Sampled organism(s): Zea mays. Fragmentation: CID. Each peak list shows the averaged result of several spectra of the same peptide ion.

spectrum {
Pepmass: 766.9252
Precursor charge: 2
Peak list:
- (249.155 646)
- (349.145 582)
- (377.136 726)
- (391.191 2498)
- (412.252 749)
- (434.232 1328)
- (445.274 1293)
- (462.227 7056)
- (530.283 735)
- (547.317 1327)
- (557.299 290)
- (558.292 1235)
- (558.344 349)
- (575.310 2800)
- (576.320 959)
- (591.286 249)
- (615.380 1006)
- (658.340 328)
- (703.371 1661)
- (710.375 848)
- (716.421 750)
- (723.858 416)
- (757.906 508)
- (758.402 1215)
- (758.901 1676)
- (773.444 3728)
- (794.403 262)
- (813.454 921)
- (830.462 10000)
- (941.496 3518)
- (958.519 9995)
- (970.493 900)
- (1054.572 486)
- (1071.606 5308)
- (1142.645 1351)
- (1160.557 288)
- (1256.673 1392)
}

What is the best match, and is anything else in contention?
LYNALQGGTGIANIK
Confidence: firm

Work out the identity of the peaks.
249.155 [a2], 349.145 [internal YNA], 391.191 [b3], 412.252 [internal IANI], 434.232 [a4], 445.274 [y4], 462.227 [b4], 547.317 [a5], 557.299 [b5-18], 558.292 [b5-17], 558.344 [y5], 575.310 [b5], 576.320 [b5 M+1], 615.380 [y6], 703.371 [b6], 710.375 [y14^2], 716.421 [y7], 757.906 [precursor-18^2], 758.402 [precursor-17^2], 758.901 [precursor-17^2 M+1], 773.444 [y8], 813.454 [y9-17], 830.462 [y9], 941.496 [y10-17], 958.519 [y10], 1054.572 [y11-17], 1071.606 [y11], 1142.645 [y12], 1256.673 [y13]